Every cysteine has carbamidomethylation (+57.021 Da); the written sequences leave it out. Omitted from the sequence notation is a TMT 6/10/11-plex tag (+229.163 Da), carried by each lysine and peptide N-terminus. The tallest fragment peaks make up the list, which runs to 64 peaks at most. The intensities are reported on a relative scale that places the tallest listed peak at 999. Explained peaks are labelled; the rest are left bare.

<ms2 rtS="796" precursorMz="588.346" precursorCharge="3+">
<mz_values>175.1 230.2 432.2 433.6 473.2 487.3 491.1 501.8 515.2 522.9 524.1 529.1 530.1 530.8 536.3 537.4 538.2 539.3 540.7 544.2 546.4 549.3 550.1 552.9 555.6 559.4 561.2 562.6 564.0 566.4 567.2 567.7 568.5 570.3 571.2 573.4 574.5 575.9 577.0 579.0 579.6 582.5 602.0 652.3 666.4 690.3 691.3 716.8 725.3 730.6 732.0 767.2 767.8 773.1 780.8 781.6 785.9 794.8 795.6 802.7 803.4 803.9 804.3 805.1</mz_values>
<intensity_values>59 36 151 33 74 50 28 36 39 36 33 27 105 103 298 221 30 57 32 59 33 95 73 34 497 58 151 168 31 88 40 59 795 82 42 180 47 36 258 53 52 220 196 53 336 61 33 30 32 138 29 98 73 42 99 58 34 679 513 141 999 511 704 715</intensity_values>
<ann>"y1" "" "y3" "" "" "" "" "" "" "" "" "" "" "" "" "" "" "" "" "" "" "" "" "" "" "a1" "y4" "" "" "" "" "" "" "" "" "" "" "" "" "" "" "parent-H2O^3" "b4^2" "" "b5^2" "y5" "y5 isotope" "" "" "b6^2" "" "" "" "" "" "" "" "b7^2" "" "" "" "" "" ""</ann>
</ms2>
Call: KKEEEQER, very high
Modified residues: only the fixed ones | Theoretical neutral mass: 1762.0193 Da | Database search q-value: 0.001 | Source protein: Inner centromere protein (Incenp, Q9WU62) | Protein positions: 641-648 | Residues whose order the peaks leave open: K1-E3

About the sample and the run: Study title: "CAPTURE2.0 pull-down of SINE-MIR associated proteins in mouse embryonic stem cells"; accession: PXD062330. The analysed material came from Mus musculus. The study asks which proteins associate with MIR (a SINE transposable element family) in mouse embryonic stem cells. Cell lines expressing biotinylated dCas9 with MIR-targeting sgRNAs were used for CAPTURE2.0 biotin pull-down, and the captured proteins were quantified by TMT-labelled mass spectrometry, with the conditions multiplexed in one run. Sample details: strain: embryonic stem cells; material: cells; extract: CAPTURE2.0 biotin pull-down (biotinylated dCas9 with MIR-targeting sgRNAs). For digestion, trypsin was used. Fragmentation was carried out by CID, with Orbitrap Eclipse as the instrument. The fragment scans are low resolution (about ±0.5 m/z).